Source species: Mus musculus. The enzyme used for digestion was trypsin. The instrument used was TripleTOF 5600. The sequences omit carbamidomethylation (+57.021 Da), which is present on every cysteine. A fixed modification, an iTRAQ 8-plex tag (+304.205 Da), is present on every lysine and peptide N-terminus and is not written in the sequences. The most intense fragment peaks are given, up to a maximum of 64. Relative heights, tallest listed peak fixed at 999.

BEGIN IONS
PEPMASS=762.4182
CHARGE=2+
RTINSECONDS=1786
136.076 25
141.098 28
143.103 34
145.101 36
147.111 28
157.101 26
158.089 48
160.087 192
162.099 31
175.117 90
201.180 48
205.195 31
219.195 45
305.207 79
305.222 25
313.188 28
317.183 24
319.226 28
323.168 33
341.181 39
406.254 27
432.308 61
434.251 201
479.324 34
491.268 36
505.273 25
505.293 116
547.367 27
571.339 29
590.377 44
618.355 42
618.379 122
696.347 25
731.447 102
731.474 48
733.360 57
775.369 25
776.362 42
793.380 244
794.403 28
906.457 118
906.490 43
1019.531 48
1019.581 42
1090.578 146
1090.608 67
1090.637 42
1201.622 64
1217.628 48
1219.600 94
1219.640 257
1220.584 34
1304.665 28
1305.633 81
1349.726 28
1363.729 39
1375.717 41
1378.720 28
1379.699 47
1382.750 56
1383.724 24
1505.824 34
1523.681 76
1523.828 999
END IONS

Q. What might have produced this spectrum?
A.
- EAIIPGSVYDR - 99%

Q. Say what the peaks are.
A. {"136.076": "imm. Y", "158.089": "y1-NH3", "175.117": "y1", "341.181": "internal-PGSV", "406.254": "a1", "434.251": "b1", "505.293": "b2", "590.377": "a3", "618.379": "b3", "731.474": "b4", "775.369": "y7-H2O", "776.362": "y7-NH3", "793.380": "y7", "906.457": "y8", "1019.531": "y9", "1090.578": "y10", "1349.726": "b10", "1523.828": "p"}

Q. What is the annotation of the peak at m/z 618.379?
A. m/z 618.379 is due to b3, that is, the first 3 residues (EAI), charge 1+.